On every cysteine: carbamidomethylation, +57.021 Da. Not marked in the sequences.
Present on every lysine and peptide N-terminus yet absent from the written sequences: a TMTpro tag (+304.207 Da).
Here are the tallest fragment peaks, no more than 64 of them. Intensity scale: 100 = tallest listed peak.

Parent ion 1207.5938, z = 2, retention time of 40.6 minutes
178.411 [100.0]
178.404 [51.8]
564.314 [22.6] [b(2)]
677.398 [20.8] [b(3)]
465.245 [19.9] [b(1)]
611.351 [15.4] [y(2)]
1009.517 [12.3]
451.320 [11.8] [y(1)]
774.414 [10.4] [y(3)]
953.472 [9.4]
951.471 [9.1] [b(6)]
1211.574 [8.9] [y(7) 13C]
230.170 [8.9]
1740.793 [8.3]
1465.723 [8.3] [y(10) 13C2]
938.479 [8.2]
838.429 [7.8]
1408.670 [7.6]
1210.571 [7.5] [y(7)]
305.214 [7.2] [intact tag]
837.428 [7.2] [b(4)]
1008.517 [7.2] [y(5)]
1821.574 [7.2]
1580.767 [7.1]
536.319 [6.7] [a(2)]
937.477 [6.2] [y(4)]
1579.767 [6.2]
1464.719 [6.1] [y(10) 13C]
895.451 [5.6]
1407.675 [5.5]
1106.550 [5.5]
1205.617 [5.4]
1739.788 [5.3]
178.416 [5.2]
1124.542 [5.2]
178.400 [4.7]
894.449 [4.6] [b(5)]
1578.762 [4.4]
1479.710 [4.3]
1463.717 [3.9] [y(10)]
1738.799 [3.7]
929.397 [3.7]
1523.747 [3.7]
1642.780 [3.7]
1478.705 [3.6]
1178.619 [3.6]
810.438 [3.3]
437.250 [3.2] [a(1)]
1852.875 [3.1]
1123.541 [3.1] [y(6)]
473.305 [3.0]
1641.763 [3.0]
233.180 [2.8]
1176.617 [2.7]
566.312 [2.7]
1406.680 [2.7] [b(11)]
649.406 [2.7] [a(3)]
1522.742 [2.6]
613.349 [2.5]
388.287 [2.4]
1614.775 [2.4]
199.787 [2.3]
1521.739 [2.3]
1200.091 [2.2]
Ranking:
#1 CVICGGPGVSDAYYCK [almost certain]
PTMs: only the fixed ones
Formula: C92[13C]14H166N22[15N]4O31S3
Precursor error: +0.2 ppm
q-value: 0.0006
Precursor neutral mass: 2413.173 Da
Stretches of unproven order: P7-V9

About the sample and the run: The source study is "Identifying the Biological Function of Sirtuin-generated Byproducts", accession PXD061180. This sample is of Homo sapiens origin. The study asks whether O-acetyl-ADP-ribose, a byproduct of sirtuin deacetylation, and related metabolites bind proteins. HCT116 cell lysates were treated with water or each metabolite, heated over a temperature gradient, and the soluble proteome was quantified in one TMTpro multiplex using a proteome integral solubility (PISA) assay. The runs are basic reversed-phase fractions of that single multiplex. Sample conditions: strain: HCT116; material: cell lysate; extract: soluble fraction after 48-58 °C heat gradient; multiplexed treatments: water control, O-acetyl-ADP-ribose, ADP-ribose, nicotinamide, NAD, AMP (1 mM each). Proteins were subjected to digestion with trypsin. The peptide ions were fragmented by HCD; the mass spectrometer was Orbitrap Fusion Lumos.